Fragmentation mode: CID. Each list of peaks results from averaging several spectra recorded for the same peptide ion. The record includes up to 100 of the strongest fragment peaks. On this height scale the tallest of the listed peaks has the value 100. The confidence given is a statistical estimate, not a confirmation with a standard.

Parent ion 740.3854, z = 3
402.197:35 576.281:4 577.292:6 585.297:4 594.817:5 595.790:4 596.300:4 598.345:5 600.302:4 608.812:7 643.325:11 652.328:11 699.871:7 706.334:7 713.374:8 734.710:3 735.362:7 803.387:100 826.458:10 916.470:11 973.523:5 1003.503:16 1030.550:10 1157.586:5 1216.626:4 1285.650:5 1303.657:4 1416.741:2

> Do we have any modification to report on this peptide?
No, none.

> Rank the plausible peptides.
IKENIDIFGWSIPEDLMAK
Certainty: 0.99
Next best: nothing close

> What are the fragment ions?
803.387 [y7]; 402.197 [y7^2+]; 1003.503 [y9]; 652.328 [b11^2+]; 643.325 [b11-H2O^2+]; 916.470 [y8]; 826.458 [b7]; 1030.550 [b9]; 713.374 [b6]; 706.334 [y6]; 699.871 [b12-H2O^2+]; 608.812 [b10^2+]; 577.292 [y5]; 973.523 [b8]; 1285.650 [b11-H2O]; 598.345 [b5]; 600.302 [b10-NH3^2+]; 1216.626 [b10]; 1303.657 [b11]; 734.710 [precursor-NH3^3+]; 1416.741 [b12]

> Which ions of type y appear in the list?
y5, y6, y7, y8 and y9.